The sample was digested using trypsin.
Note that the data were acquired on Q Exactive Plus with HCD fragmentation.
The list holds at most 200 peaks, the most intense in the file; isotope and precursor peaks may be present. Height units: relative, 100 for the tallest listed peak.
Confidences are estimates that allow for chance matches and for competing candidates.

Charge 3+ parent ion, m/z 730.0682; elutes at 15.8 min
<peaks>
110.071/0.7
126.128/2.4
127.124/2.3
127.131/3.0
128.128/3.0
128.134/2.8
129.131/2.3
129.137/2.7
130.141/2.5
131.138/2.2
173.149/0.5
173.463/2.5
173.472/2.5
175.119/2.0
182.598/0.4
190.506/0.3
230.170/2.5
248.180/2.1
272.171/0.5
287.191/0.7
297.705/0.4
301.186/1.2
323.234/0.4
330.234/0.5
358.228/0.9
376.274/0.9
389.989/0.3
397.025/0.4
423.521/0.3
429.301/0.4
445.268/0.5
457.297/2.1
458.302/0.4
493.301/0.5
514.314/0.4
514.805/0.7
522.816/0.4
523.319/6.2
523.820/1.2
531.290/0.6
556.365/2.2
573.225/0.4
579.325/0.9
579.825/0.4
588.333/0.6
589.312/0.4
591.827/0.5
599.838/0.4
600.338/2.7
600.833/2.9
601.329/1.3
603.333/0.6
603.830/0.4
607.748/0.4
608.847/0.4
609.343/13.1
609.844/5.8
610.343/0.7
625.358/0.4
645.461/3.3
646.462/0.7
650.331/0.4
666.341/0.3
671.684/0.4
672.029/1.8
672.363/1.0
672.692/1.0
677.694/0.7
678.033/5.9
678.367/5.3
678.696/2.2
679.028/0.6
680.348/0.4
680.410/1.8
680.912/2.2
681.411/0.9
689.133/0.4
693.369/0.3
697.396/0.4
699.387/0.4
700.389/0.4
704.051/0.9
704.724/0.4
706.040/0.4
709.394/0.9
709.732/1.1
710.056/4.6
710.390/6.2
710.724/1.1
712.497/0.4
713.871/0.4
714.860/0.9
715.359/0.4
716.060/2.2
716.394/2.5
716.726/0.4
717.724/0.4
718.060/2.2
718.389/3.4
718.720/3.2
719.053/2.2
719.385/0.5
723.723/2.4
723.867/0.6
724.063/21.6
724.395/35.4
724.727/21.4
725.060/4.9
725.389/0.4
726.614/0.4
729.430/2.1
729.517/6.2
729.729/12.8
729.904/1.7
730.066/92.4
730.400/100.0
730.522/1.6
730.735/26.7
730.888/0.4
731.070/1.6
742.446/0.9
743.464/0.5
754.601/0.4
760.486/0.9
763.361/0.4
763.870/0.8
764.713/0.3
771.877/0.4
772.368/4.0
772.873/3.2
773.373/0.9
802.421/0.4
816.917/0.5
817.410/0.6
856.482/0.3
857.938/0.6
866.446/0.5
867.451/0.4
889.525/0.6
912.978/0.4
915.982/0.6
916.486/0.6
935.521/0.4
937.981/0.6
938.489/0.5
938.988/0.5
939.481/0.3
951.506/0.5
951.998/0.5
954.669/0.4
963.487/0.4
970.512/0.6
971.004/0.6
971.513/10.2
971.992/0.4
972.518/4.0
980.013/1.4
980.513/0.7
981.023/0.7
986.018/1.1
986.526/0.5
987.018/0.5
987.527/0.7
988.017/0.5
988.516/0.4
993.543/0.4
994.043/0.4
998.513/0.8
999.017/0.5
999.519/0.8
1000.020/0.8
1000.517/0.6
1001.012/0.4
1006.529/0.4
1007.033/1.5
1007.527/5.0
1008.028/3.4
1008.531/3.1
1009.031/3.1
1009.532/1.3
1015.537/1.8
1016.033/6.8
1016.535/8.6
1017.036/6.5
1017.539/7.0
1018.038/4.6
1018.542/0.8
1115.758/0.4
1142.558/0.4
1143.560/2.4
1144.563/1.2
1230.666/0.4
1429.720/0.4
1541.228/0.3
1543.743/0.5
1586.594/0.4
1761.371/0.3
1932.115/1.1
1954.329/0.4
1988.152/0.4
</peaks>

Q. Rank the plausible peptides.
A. [+229.1629]-GAVVWNDGDREDLK[+229.1629]R
Estimated confidence: almost certain

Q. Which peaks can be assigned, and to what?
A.
mz,ion
126.128,reporter ion
127.124,reporter ion
127.131,reporter ion
128.128,reporter ion
128.134,reporter ion
129.131,reporter ion
129.137,reporter ion
130.141,reporter ion
131.138,reporter ion
175.119,y(1)
230.170,cleaved tag
287.191,b(1)
323.234,y(3)(2+)
330.234,a(2)
358.228,b(2)
429.301,a(3)
445.268,y(5)(2+)
457.297,b(3)
458.302,b(3) M+1
514.314,y(6)-H2O(2+)
514.805,y(6)-NH3(2+)
523.319,y(6)(2+)
523.820,y(6)(2+) M+1
556.365,b(4)
600.338,y(8)-H2O(2+)
600.833,y(8)-NH3(2+)
601.329,y(8)-NH3(2+) M+1
609.343,y(8)(2+)
609.844,y(8)(2+) M+1
610.343,y(8)(2+) M+2
645.461,y(3)
646.462,y(3) M+1
650.331,b(10)(2+)
714.860,b(11)(2+)
715.359,b(11)(2+) M+1
724.063,parent-H2O(3+)
724.395,parent-NH3(3+)
724.727,parent-NH3(3+) M+1
725.060,parent-NH3(3+) M+2
725.389,parent-NH3(3+) M+3
730.066,parent(3+)
730.400,parent(3+) M+1
730.735,parent(3+) M+2
731.070,parent(3+) M+3
742.446,b(5)
743.464,y(4)-NH3
760.486,y(4)
763.361,b(12)-H2O(2+)
772.368,b(12)(2+)
772.873,b(12)(2+) M+1
773.373,b(12)(2+) M+2
816.917,y(11)(2+)
856.482,b(6)
857.938,y(12)-NH3(2+)
866.446,y(12)(2+)
889.525,y(5)
915.982,y(13)(2+)
916.486,y(13)(2+) M+1
951.506,y(14)(2+)
971.513,b(7)
972.518,b(7) M+1
1143.560,b(9)
1144.563,b(9) M+1
1429.720,y(10)-NH3
1543.743,b(12)